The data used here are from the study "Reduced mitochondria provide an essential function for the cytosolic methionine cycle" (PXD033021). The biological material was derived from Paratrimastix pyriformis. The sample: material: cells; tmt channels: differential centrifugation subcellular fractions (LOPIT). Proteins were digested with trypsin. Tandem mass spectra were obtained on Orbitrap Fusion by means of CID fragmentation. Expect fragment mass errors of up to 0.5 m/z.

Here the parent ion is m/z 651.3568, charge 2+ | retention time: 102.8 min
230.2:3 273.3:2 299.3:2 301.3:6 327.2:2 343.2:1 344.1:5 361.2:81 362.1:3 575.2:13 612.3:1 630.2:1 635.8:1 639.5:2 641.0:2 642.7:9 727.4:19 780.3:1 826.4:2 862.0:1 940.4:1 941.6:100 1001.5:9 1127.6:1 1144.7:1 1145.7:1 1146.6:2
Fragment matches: 361.2 is y2+ +WR, 575.2 is y4+ +VD, 1001.5 is y8+, 301.3 is b1+ +[TMT6plex]-A, 612.3 is b4+ +PTL, 727.4 is b5+ +D, 826.4 is b6+ +V, 941.6 is b7+ +D, 1127.6 is b8+ +W, 343.2 is y2-H2O+, 344.1 is y2-NH3+, 273.3 is a1+, 642.7 is precursor-H2O++, 362.1 is y2+ isotope
Shortlist:
1) [TMT6plex]-APTLDVDWR: 99%
PTMs: a TMT 6/10/11-plex tag on the N-terminus; Molecular formula: C56[13C]4H93N14[15N]O17; Monoisotopic mass: 1300.6978 Da; Precursor mass error: +0.9 ppm; Bonds covered: 6 of 8; Order not shown by the fragments: P2-L4